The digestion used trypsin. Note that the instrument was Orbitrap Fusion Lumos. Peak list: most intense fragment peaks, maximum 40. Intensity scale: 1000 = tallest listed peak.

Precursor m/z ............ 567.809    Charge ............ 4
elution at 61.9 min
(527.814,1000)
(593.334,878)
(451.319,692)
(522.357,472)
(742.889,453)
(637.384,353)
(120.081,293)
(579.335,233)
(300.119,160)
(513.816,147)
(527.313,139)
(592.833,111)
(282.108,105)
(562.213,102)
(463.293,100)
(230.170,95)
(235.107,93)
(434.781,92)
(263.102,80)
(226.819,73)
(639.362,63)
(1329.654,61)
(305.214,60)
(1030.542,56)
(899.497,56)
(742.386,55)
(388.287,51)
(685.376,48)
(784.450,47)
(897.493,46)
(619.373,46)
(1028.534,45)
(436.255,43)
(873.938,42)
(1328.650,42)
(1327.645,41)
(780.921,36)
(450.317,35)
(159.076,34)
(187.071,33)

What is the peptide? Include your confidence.
(+304.21)-MK(+304.21)GEMPSDFDAK(+304.21)
Confidence: firm

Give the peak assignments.
F immonium at 120.081, int(GE-CO) at 159.076, int(GE) at 187.071, int(DF-CO) at 235.107, int(DF) at 263.102, int(PSD-H2O) at 282.108, int(PSD) at 300.119, whole tag at 305.214, b2++ at 434.781, b1 at 436.255, y1 at 451.319, b3++ at 463.293, y2 at 522.357, b4++ at 527.814, int(PSDFD) at 562.213, b5++ at 593.334, y3-H2O at 619.373, y3 at 637.384, b7++ at 685.376, b8++ at 742.889, y4 at 784.450, b10++ at 873.938

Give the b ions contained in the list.
b1, b2, b3, b4, b5, b7, b8 and b10.